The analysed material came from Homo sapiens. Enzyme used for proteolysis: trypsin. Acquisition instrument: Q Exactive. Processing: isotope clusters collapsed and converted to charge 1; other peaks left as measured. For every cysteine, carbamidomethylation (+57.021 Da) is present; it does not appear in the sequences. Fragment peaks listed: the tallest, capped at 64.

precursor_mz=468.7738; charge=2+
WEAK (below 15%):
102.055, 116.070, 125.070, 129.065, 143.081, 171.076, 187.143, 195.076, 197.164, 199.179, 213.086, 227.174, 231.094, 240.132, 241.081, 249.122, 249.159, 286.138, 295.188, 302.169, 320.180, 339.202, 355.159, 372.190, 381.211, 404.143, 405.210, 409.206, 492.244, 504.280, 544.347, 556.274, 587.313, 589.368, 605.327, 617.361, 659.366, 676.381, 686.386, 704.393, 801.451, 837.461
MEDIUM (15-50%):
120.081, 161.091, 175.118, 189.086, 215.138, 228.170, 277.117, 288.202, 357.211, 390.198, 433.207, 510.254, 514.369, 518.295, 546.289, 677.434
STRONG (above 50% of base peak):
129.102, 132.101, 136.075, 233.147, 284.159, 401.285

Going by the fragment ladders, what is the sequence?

The neutral mass of the precursor (m/z 468.7738, 2+) is 935.533 Da.

y series, read from the C-terminus, starting from water plus a proton (19.018):
y1 132.101: +113.083 = L/I
y2 233.147: +101.046 = T
y3 320.180: +87.033 = S
y? 837.461: +517.281 = an unread stretch
From: last y ion; to: whole peptide (MH+); difference: 99.08 = V

In the b series, reading runs from the N-terminus and begins at a proton (1.007):
b2 228.170: +227.163 = a gap consistent with K + V
b3 357.211: +129.041 = E
b4 504.280: +147.069 = F
b5 617.361: +113.081 = L/I
b6 704.393: +87.032 = S
From the last b ion to the whole peptide (MH+ - H2O): 214.14 = a gap consistent with L/I + T

The complement of y 837.461 lies 128.08 from b 228.170: K

For the matched peptide, VKEFLSTL, the calculated mass is 935.533 Da. The masses do not tell L from I, so that choice is not read from the ladders.

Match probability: 99%
Fragment annotation:
| m/z | ion |
|---|---|
| 132.101 | y1 |
| 233.147 | y2 |
| 120.081 | imm. F |
| 518.295 | internal KEFL |
| 215.138 | y2-18 |
| 390.198 | internal EFL |
| 357.211 | b3 |
| 228.170 | b2 |
| 102.055 | imm. E |
| 617.361 | b5 |
| 837.461 | y7 |
| 302.169 | y3-18 |
| 704.393 | b6 |
| 686.386 | b6-18 |
| 589.368 | a5 |
| 405.210 | internal KEF |
| 504.280 | b4 |
| 339.202 | b3-18 |
| 372.190 | internal EFL-18 |
| 320.180 | y3 |